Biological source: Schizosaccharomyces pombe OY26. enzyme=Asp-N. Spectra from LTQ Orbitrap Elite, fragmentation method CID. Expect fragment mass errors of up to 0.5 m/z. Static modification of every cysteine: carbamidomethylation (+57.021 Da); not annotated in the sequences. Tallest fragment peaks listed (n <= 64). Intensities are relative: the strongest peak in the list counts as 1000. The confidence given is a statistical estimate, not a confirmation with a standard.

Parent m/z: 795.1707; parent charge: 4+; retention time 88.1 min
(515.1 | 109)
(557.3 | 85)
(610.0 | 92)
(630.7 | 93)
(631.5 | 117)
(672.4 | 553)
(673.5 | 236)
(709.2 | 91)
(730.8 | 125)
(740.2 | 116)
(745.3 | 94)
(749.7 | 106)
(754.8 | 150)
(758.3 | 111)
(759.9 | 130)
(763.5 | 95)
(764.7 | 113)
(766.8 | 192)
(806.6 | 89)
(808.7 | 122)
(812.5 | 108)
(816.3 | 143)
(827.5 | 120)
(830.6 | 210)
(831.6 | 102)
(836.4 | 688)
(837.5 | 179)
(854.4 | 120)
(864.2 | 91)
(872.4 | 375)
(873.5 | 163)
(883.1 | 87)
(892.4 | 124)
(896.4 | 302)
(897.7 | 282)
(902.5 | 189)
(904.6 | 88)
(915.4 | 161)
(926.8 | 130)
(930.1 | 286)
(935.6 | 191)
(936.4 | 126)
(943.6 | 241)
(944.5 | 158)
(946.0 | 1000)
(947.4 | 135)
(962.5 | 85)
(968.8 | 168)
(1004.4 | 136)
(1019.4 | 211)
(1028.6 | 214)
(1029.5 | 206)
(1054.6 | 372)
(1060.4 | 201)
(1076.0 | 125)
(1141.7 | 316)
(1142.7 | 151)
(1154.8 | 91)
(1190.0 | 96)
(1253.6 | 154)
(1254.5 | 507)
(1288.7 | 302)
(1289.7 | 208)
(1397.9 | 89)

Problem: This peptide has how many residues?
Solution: Residues: 28.

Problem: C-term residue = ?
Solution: It is glutamate (E).

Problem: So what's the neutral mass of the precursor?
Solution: The expression (m/z − 1.00728) × 4 evaluates to 3176.654 Da.

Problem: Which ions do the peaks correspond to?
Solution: 672.4 is y6, 872.4 is y8 +AE, 943.6 is y9 +A, 946.0 is y17 2+, 816.3 is b7, 915.4 is b8 +V, 1028.6 is b9 +L, 515.1 is b9 2+, 1141.7 is b10 +L, 1288.7 is b11 +F, 827.5 is b14 2+ +PHM, 1253.6 is b22 2+, 836.4 is b22 3+, 673.5 is y6 isotope, 873.5 is y8 isotope, 944.5 is y9 isotope, 1142.7 is b10 isotope, 1289.7 is b11 isotope

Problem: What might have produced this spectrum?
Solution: DSNTIREVLLFPHMKPEVQAAEPTVVKE (almost certain, 99%)

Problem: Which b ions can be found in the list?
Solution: b7, b8, b9, b10, b11, b14 and b22.

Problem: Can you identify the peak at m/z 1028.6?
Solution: For m/z 1028.6, the assignment is b9: the first 9 residues (DSNTIREVL), charge 1+.

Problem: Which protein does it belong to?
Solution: Lysine--tRNA ligase, cytoplasmic (krs1, Q9UUE6), residues 564 to 591.